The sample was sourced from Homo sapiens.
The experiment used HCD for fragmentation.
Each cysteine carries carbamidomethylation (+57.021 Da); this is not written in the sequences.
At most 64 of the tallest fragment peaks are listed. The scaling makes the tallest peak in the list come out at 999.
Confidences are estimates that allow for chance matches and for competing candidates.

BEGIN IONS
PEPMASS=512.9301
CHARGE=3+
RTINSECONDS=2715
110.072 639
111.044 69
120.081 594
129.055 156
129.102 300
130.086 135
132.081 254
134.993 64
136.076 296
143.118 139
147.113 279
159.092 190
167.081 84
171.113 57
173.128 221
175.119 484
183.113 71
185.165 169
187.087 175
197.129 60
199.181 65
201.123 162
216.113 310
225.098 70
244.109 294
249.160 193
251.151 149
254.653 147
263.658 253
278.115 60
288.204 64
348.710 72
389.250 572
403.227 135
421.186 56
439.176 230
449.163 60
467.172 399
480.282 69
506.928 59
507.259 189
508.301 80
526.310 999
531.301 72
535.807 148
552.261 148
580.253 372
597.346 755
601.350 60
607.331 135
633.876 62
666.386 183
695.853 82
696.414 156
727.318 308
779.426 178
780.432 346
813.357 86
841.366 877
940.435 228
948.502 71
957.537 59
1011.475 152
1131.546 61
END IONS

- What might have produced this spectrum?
  [Gln->pyro-Glu]-QMSHLFNVAHTLR
Confidence: very strong, 99%

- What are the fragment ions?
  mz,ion
526.310,y4+
841.366,b7+
597.346,y5+
110.072,immonium H
120.081,immonium F
389.250,y3+
175.119,y1+
467.172,b4+
580.253,b5+
727.318,b6+
263.658,y4++
439.176,a4+
940.435,b8+
507.259,prec-NH3+++
696.414,y6+
1011.475,b9+
251.151,int. HL
552.261,a5+
535.807,y9++
254.653,y4-H2O++
143.118,int. VA-CO
403.227,y10+++
508.301,y4-H2O+
348.710,y6++
225.098,int. SH
288.204,y2+
449.163,b4-H2O+
506.928,prec-H2O+++
957.537,y8+
171.113,int. VA
421.186,b7++